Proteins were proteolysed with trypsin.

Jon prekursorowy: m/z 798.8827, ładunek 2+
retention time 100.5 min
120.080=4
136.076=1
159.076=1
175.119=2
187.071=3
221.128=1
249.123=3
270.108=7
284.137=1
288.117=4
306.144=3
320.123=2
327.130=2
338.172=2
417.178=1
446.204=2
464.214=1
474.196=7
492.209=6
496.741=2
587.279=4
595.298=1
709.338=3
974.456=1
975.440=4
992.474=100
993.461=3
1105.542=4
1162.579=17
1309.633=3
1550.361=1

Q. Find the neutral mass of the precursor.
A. Applying (m/z − 1.00728) × 2 yields 1595.751 Da.

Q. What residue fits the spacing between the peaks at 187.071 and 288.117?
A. The observed gap, 101.046, agrees with the residue mass of threonine (T), 101.048.

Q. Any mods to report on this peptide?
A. No, none to report.

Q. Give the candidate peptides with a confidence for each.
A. DATFGIPWNSFWR
Confidence in the match: confident, 99%
Could also be: none

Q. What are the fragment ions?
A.
mz,ion
120.08,imm. F
159.08,a2
175.12,y1
187.07,b2
221.13,TF-CO internal
249.12,TF internal
270.11,b3-H2O
284.14,PW internal
288.12,b3
306.14,TFG internal
417.18,b4-H2O
464.21,a5
474.20,b5-H2O
492.21,b5
496.74,y7++
587.28,b6-H2O
595.30,y4
709.34,y5
974.46,y7-H2O
975.44,y7-NH3
992.47,y7
1162.58,y9

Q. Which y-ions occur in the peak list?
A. y1, y4, y5, y7 and y9.

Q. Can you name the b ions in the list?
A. b2, b3 and b5.

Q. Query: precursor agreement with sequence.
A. The error is -0.8 ppm, given a calculated m/z of 798.8833.